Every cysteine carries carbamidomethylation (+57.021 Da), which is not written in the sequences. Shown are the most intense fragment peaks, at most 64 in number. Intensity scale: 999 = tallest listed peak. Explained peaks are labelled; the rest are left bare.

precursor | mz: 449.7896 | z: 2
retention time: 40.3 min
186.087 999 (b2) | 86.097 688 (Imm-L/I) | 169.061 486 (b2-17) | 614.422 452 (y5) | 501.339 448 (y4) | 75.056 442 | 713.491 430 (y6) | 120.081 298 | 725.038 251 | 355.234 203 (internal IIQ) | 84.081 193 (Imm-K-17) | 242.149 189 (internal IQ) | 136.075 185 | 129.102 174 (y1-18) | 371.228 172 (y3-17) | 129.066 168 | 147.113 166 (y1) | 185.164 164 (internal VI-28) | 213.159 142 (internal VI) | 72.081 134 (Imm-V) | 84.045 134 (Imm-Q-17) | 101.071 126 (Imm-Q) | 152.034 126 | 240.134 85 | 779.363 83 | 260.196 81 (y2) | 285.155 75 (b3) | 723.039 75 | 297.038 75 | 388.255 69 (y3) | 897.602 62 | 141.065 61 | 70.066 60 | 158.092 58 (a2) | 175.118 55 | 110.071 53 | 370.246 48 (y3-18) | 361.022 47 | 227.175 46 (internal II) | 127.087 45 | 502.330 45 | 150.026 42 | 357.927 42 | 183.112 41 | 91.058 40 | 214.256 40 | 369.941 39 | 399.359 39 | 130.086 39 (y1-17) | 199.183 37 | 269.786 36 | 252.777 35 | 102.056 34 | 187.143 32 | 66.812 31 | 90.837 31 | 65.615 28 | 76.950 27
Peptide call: GQVIIQLK (confident, 99%)
Modifications: none
Precursor mass error: -0.1 ppm
Matched intensity: 67%
Bond coverage: 6 of 7
Neutral mass: 897.565 Da
Order not shown by the fragments: G1-Q2

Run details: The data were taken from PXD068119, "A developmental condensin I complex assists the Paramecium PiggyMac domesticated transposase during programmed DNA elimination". Taxon: Paramecium tetraurelia. Digest: trypsin. Recorded on timsTOF Pro 2.